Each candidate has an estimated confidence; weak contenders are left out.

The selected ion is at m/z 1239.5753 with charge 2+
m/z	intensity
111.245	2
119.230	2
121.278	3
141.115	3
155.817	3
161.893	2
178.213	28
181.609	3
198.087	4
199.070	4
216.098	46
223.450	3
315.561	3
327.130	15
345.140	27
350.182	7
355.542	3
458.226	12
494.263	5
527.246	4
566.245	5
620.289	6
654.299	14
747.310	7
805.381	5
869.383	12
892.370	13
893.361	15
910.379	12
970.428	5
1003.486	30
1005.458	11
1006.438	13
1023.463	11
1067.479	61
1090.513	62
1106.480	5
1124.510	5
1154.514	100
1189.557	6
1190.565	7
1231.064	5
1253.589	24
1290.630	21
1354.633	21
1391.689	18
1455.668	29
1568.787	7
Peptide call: NTELSSDYLTTVSPTSQC[Carbamidomethyl]SM[Oxidation]LK - 0.99
PTMs: carbamidomethylation on C18 and oxidation on M20
Monoisotopic mass: 2477.1302 Da
Residues whose order the peaks leave open: N1-T2, S5-D7, S16-Q17, S19-K22
Annotation:
198.09 b2-H2O
199.07 b2-NH3
216.10 b2
327.13 b3-H2O
345.14 b3
458.23 b4
494.26 y4
527.25 b5-H2O
654.30 y5
747.31 b7
805.38 y7-CH4SO
869.38 y7
892.37 b8-H2O
893.36 b8-NH3
910.38 b8
970.43 y8
1003.49 y9-CH4SO
1005.46 b9-H2O
1006.44 b9-NH3
1023.46 b9
1067.48 y9
1090.51 y10-CH4SO
1106.48 b10-H2O
1124.51 b10
1154.51 y10
1231.06 precursor-NH3^2
1253.59 y11
1290.63 y12-CH4SO
1354.63 y12
1391.69 y13-CH4SO
1455.67 y13
1568.79 y14

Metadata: Instrument used: Orbitrap Fusion ETD. Fragmentation used: HCD. The sample consists of synthetic peptides.